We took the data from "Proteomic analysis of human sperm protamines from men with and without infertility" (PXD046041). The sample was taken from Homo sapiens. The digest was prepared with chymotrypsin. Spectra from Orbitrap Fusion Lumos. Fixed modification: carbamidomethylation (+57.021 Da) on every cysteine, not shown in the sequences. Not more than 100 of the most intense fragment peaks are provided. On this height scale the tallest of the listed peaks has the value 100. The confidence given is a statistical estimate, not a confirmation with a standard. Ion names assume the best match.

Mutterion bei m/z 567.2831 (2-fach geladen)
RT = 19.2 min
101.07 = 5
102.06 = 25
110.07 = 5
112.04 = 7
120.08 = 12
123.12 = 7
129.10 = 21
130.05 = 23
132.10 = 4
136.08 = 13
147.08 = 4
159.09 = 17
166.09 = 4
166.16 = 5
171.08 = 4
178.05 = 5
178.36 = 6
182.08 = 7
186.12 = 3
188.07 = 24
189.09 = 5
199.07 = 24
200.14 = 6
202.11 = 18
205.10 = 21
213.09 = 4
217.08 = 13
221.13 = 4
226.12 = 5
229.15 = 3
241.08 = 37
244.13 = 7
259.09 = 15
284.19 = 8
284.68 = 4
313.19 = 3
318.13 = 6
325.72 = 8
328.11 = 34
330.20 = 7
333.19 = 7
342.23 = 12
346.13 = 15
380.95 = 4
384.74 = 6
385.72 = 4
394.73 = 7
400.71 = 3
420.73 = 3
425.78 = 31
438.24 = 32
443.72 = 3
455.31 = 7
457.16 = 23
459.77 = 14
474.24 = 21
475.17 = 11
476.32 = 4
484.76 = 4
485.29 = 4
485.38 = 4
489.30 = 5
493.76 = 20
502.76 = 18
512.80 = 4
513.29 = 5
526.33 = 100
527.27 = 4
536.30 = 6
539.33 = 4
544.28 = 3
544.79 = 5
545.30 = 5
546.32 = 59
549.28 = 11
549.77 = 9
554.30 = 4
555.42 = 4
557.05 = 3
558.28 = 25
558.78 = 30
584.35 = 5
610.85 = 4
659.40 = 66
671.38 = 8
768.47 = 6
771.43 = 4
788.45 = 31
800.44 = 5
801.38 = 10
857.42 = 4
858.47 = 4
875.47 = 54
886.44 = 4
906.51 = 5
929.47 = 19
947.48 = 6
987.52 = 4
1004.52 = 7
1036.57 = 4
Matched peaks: 205.10 [y1+ +W], 333.19 [y2+ +K], 489.30 [y3+ +R], 546.32 [y4+ +G], 659.40 [y5+ +L], 330.20 [y5++], 788.45 [y6+ +E], 394.73 [y6++], 875.47 [y7+ +S], 438.24 [y7++], 1004.52 [y8+ +E], 502.76 [y8++], 130.05 [b1+ +[+42.0106]-S], 259.09 [b2+ +E], 346.13 [b3+ +S], 475.17 [b4+ +E], 801.38 [b7+ +LGR], 929.47 [b8+ +K], 771.43 [y6-NH3+], 385.72 [y6-H2O++], 493.76 [y8-H2O++], 241.08 [b2-H2O+], 328.11 [b3-H2O+], 457.16 [b4-H2O+], 102.06 [a1+], 318.13 [a3+], 558.28 [prec-H2O++], 558.78 [prec-NH3++], 189.09 [internal ES-CO], 199.07 [internal ES-H2O], 217.08 [internal ES], 342.23 [internal GRK], 455.31 [internal LGRK], 159.09 [immonium W]
Putative IDs: {"[+42.0106]-SESELGRKW": "99%"}
Elemental formula: C49H76N14O17 | Monoisotopic mass: 1132.5513 Da | Share of listed intensity explained: 56% | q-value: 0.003 | Taxon: Homo sapiens | Stretches of unproven order: none